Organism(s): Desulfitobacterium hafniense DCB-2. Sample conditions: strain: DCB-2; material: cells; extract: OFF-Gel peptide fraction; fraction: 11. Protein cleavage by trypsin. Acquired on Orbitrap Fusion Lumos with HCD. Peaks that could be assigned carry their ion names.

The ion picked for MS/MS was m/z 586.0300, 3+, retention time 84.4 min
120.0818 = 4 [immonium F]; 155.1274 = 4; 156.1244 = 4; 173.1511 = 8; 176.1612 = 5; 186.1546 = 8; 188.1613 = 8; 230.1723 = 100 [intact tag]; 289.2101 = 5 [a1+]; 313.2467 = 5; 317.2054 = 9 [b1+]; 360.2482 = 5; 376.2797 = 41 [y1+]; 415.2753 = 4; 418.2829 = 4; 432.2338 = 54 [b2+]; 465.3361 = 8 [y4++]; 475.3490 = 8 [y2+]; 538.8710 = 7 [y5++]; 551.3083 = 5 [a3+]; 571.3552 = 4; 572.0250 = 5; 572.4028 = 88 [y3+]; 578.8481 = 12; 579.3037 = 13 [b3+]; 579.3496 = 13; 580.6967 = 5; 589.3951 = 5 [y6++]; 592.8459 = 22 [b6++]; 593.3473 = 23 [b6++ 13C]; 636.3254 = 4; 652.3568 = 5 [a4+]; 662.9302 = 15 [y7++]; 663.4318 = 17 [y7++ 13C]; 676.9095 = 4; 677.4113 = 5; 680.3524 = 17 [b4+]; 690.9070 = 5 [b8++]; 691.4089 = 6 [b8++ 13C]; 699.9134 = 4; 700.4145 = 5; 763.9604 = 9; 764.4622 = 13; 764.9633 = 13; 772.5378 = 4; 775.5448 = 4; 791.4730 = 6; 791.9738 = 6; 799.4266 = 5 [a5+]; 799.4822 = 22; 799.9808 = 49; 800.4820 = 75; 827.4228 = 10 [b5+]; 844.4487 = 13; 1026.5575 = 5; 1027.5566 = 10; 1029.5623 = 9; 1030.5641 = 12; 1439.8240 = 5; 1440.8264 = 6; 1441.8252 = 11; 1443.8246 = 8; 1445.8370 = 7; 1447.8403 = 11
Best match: [TMT6plex]-SDFTFK[TMT6plex]PVK[TMT6plex]
ID confidence: 99%
Molecular formula: C75[13C]12H137N14[15N]3O20; Theoretical neutral mass: 1755.0539 Da; Explained intensity: 53%; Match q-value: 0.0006; From protein: Putative cell wall binding repeat 2-containing protein (Dhaf_4483, B8FWI6); Protein positions: 505-513; Taxon: Desulfitobacterium hafniense; Measured neutral mass: 1755.068 Da; Termini: one end was not made by the enzyme; Residues whose order the peaks leave open: none